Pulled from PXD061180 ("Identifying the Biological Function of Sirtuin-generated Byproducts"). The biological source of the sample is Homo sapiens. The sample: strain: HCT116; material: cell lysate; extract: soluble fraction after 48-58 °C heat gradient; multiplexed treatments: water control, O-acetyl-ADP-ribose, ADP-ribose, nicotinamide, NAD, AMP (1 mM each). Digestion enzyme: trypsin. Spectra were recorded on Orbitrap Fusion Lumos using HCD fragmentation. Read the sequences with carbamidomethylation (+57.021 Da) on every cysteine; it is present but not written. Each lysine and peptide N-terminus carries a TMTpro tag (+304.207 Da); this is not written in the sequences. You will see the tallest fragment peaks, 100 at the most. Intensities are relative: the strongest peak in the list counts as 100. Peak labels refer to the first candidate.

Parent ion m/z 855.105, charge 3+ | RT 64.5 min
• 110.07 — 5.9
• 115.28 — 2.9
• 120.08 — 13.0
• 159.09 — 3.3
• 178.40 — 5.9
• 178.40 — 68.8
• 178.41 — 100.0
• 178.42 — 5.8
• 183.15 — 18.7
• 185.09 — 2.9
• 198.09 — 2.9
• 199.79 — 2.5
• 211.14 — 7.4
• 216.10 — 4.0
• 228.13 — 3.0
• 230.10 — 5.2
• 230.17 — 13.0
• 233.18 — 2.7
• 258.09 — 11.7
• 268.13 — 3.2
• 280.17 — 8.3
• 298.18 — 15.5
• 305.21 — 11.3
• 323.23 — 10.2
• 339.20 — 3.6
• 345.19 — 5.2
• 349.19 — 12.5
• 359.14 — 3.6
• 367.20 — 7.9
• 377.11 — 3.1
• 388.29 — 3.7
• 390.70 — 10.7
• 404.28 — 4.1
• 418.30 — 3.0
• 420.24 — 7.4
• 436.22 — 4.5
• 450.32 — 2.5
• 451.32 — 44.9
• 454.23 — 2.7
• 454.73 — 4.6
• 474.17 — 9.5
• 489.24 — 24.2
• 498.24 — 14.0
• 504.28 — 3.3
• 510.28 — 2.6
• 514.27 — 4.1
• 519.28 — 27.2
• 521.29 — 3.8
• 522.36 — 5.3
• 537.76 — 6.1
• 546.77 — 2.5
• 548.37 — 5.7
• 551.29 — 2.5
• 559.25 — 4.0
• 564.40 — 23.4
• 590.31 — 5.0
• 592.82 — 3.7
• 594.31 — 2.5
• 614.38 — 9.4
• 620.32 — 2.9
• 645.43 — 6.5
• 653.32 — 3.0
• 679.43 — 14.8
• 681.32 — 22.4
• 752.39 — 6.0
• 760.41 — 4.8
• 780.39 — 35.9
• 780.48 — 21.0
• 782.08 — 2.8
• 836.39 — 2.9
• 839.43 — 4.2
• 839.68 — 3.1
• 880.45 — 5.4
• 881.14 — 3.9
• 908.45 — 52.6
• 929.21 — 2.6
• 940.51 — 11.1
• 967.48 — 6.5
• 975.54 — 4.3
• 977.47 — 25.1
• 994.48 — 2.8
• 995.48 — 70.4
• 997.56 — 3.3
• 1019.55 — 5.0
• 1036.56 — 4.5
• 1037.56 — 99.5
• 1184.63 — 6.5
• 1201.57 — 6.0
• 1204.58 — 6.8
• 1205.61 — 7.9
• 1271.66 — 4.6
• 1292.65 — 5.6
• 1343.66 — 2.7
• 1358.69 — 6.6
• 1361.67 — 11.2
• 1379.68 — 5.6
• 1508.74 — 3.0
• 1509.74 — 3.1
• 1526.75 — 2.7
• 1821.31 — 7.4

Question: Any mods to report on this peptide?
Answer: No modification to report.

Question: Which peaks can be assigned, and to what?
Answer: imm F = 120.08 | int. PI-CO = 183.15 | int. SP = 185.09 | int. QS-H2O = 198.09 | int. PI = 211.14 | int. QS = 216.10 | int. VQ = 228.13 | int. PC-CO = 230.10 | int. PC = 258.09 | int. SPI-H2O = 280.17 | int. SPI = 298.18 | whole tag = 305.21 | int. PCT = 359.14 | int. CTD = 377.11 | b1 = 420.24 | y1 = 451.32 | int. PCTD = 474.17 | y6-H2O++ = 510.28 | y6++ = 519.28 | b2 = 521.29 | y2 = 564.40 | y7++ = 592.82 | a3 = 653.32 | y3 = 679.43 | b3 = 681.32 | a4 = 752.39 | b4 = 780.39 | y4 = 780.48 | a5 = 880.45 | b5 = 908.45 | y5 = 940.51 | a6 = 967.48 | b6-H2O = 977.47 | b6 = 995.48 | y6-H2O = 1019.55 | y6 = 1037.56 | y7 = 1184.63 | b8 = 1205.61 | y8 = 1271.66 | b9 = 1292.65 | y9 = 1358.69 | b10-H2O = 1361.67 | b10 = 1379.68 | b11-H2O = 1508.74 | b11-H2O M+1 = 1509.74 | b11 = 1526.75

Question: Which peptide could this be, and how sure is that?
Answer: {"DTCVQSPISSFPCTDLK": "confident"}

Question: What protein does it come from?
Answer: Beta/gamma crystallin domain-containing protein 1 (CRYBG1, Q9Y4K1), residues 887 to 903.

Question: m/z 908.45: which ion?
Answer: The ion at m/z 908.45 is b5, corresponding to the first 5 residues (DTCVQ), charge 1+.

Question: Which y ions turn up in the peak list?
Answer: y1, y2, y3, y4, y5, y6, y7, y8 and y9.

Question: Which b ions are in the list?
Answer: b1, b2, b3, b4, b5, b6, b8, b9, b10 and b11.